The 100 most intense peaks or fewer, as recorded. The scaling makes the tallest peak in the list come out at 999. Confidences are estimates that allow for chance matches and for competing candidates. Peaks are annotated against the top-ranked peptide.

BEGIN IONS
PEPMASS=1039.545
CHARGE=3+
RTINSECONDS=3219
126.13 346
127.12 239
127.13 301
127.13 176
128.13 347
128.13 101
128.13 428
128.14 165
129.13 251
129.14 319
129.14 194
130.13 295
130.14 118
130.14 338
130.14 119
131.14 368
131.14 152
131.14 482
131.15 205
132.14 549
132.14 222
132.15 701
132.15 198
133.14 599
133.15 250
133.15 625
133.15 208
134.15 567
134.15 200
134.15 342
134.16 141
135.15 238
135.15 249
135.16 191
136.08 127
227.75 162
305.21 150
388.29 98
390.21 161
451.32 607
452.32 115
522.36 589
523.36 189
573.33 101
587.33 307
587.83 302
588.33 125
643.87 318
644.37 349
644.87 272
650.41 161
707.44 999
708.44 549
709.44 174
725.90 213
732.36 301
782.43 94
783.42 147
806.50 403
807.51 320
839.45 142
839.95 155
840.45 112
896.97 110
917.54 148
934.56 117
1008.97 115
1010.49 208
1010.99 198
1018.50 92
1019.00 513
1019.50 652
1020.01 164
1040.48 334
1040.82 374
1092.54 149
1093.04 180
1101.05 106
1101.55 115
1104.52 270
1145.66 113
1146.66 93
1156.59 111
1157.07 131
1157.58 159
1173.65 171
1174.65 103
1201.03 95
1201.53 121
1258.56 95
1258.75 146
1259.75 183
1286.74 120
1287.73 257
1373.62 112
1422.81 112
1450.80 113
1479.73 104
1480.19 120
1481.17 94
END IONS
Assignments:
y1+: 451.32
y2+: 522.36
y3+: 650.41
y4+: 707.44
y5+: 806.50
y6+: 934.56
b8+: 1173.65
b8++: 587.33
b9+: 1286.74
b9++: 643.87
b11++: 782.43
b12++: 839.45
b15++: 1018.50
y6-NH3+: 917.54
a8+: 1145.66
a9+: 1258.75
imm(Y): 136.08
whole tag: 305.21
tag reporter: 126.13
tag reporter: 127.12
tag reporter: 127.13
tag reporter: 127.13
tag reporter: 128.13
tag reporter: 128.13
tag reporter: 128.13
tag reporter: 128.14
tag reporter: 129.13
tag reporter: 129.14
tag reporter: 129.14
tag reporter: 130.13
tag reporter: 130.14
tag reporter: 130.14
tag reporter: 130.14
tag reporter: 131.14
tag reporter: 131.14
tag reporter: 131.14
tag reporter: 131.15
tag reporter: 132.14
tag reporter: 132.14
tag reporter: 132.15
tag reporter: 132.15
tag reporter: 133.14
tag reporter: 133.15
tag reporter: 133.15
tag reporter: 133.15
tag reporter: 134.15
tag reporter: 134.15
tag reporter: 134.15
tag reporter: 134.16
tag reporter: 135.15
tag reporter: 135.15
tag reporter: 135.16
y1+ isotope: 452.32
y2+ isotope: 523.36
b8++ isotope: 587.83
b8++ 2nd isotope: 588.33
b9++ isotope: 644.37
b9++ 2nd isotope: 644.87
y4+ isotope: 708.44
y4+ 2nd isotope: 709.44
y5+ isotope: 807.51
b12++ isotope: 839.95
b12++ 2nd isotope: 840.45
a8+ isotope: 1146.66
b8+ isotope: 1174.65
a9+ isotope: 1259.75
Suggested sequence: [+304.2071]-TSRPENAIIYNNNEDFQVGQAK[+304.2071]
Confidence: firm
Mods: a TMTpro tag on the N-terminus and a TMTpro tag on K22
Monoisotopic mass: 3115.6184 Da
Matched intensity: 74%
Cleavages seen: 11 of 21
Protein match: Transketolase (TKT, P29401)
Observed mass: 3115.613 Da
Order not fixed by the main ion series: T1-I8, Y10-N11, N13-D15

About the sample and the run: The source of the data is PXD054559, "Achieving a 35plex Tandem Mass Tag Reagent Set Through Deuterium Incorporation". The sample was taken from Homo sapiens. Sample details: material: cells. Proteins were cut into peptides with trypsin. Which fragmentation method? HCD.